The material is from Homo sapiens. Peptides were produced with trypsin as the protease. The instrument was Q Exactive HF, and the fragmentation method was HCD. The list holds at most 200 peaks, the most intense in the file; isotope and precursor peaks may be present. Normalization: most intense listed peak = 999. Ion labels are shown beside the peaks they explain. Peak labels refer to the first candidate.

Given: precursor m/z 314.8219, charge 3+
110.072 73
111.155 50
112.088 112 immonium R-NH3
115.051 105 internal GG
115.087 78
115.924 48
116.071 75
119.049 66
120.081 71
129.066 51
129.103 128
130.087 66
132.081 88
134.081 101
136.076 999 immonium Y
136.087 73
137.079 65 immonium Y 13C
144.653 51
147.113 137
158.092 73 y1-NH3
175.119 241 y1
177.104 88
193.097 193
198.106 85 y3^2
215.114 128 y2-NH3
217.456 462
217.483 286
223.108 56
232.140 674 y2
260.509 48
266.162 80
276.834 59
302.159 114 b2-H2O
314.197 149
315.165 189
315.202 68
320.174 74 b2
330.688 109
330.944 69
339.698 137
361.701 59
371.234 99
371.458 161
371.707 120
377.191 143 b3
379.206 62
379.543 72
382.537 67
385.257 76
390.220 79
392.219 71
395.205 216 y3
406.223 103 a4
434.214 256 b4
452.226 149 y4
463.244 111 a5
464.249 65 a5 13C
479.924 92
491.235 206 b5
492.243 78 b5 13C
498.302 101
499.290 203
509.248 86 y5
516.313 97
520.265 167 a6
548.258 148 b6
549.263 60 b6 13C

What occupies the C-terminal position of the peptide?
Arginine, R.

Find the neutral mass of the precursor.
With 1.00728 as the proton mass, (m/z − 1.00728) × 3 = 941.444 Da.

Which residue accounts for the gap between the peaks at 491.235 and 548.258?
A difference of 57.023 is observed; it matches glycine (G), residue mass 57.021.

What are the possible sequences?
RYGGGGYGR
Assignment confidence: 99%

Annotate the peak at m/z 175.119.
At m/z 175.119: y1, corresponding to the last residue (R), charge 1+.

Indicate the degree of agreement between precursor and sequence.
The error is -3.1 ppm relative to the theoretical m/z of 314.8229.

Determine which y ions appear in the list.
y1, y2, y3, y4 and y5.